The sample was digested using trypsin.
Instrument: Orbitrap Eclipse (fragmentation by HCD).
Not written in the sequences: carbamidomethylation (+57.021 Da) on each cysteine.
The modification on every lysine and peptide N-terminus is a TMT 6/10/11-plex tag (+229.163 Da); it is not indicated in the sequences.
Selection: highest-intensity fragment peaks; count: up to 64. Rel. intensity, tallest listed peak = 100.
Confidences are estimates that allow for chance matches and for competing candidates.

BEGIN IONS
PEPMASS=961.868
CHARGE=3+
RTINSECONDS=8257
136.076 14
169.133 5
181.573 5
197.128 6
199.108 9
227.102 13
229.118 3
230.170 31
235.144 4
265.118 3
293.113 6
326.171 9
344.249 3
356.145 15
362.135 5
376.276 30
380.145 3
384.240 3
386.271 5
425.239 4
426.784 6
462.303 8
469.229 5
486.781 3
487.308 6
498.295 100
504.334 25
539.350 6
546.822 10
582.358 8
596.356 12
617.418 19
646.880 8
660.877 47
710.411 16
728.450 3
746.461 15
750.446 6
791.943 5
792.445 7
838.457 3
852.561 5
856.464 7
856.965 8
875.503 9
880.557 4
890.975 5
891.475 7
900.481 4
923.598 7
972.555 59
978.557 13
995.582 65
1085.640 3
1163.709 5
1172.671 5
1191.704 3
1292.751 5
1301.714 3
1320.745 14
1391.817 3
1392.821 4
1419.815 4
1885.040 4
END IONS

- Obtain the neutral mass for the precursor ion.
  The neutral mass is 2882.582 Da, from (m/z − 1.00728) × 3.

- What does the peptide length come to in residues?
  22 residues long.

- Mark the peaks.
  Y immonium 136.076
int(PV-CO) 169.133
int(PV) 197.128
int(PE-CO) 199.108
int(PE) 227.102
int(LD) 229.118
whole tag 230.170
int(YE-CO) 265.118
int(YE) 293.113
int(LDP) 326.171
int(PEE) 356.145
int(YES-H2O) 362.135
y1 376.276
int(YES) 380.145
b6++ 384.240
b1 386.271
int(LDPV) 425.239
int(LPEE) 469.229
y6++ 486.781
y2-NH3 487.308
b8++ 498.295
y2 504.334
b3-NH3 539.350
b9++ 546.822
b10++ 596.356
y3 617.418
b11++ 660.877
b12++ 710.411
y4-H2O 728.450
y4 746.461
b6-NH3 750.446
b13++ 791.943
b13++ isotope 792.445
a7 852.561
b14++ 856.464
b14++ isotope 856.965
y5 875.503
b7 880.557
b15-H2O++ 890.975
b15-H2O++ isotope 891.475
y6 972.555
b8-NH3 978.557
b8 995.582
y7 1085.640
a10 1163.709
y8 1172.671
b10 1191.704
a11 1292.751
y9 1301.714
b11 1320.745
a12 1391.817
a12 isotope 1392.821
b12 1419.815

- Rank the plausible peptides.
  RLGPGGLDPVEVYESLPEELQK (0.99)

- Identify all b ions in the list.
  b1, b6, b7, b8, b9, b10, b11, b12, b13 and b14.

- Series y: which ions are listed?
  y1, y2, y3, y4, y5, y6, y7, y8 and y9.